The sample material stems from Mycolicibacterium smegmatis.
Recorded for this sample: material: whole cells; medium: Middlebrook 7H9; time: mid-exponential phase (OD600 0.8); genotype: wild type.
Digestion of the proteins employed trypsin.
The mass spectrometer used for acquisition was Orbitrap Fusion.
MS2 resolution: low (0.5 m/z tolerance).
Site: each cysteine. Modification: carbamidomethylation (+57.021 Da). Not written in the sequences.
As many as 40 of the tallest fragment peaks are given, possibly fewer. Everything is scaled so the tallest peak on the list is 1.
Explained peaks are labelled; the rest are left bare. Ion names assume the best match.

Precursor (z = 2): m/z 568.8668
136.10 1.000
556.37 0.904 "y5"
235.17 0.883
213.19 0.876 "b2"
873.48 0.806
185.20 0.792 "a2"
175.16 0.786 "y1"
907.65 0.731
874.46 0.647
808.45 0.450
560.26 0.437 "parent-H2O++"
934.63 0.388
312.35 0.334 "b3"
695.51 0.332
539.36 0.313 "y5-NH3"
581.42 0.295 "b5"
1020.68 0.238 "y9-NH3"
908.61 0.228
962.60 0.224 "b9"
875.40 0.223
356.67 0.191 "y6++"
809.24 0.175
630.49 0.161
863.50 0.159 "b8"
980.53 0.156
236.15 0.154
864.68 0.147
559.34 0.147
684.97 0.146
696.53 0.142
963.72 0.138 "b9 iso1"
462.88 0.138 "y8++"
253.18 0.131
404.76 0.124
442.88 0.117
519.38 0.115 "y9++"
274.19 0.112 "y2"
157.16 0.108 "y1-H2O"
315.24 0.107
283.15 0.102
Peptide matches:
1. VLVIRPGQVR: 99%
Modified residues: none
Elemental formula: C51H93N17O12
Precursor mass error: +0.1 ppm
Bond coverage: 7 of 9
Protein: Decaprenylphosphoryl-2-keto-beta-D-erythro-pentose reductase (dprE2, A0R610)
Species: Mycolicibacterium smegmatis
Stretches of unproven order: P6-Q8